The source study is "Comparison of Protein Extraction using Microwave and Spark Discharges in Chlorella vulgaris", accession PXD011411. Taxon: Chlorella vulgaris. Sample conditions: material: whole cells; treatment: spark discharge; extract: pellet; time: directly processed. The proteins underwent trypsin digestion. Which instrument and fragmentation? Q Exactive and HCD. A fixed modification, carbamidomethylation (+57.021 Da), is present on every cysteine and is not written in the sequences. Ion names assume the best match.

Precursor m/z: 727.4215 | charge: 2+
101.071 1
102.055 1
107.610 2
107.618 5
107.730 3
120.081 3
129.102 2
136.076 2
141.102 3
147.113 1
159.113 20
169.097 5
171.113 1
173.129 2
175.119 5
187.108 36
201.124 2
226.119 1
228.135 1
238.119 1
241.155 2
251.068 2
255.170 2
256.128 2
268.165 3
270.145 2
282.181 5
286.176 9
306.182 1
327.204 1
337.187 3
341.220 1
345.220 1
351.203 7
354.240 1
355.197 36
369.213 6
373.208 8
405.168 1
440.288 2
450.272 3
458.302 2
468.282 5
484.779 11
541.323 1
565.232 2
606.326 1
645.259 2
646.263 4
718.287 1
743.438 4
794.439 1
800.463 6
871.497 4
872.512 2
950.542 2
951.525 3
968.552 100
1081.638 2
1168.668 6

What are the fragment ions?
a(2) at 159.113; b(2)-H2O at 169.097; AV internal at 171.113; SI-CO internal at 173.129; y(1) at 175.119; b(2) at 187.108; SI internal at 201.124; PAG internal at 226.119; GPT-H2O internal at 238.119; GPT internal at 256.128; b(3)-H2O at 268.165; IPA internal at 282.181; b(3) at 286.176; y(3) at 345.220; b(4)-H2O at 355.197; SIPA internal at 369.213; b(4) at 373.208; b(5)-H2O at 468.282; y(10)++ at 484.779; y(11)++ at 541.323; y(7) at 743.438; y(8) at 800.463; y(9) at 871.497; y(10)-H2O at 950.542; y(10)-NH3 at 951.525; y(10) at 968.552; y(11) at 1081.638; y(12) at 1168.668

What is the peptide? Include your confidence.
1. SVVSIPAGPTSIAVR | 99%

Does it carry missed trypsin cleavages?
Zero missed sites.

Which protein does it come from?
Fructose-bisphosphate aldolase (D9Q98_002570, A0A9D4TTS5), residues 168 to 182.

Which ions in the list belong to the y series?
y1, y3, y7, y8, y9, y10, y11 and y12.

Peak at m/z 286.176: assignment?
m/z 286.176 represents b(3), namely the first 3 residues (SVV), charge 1+.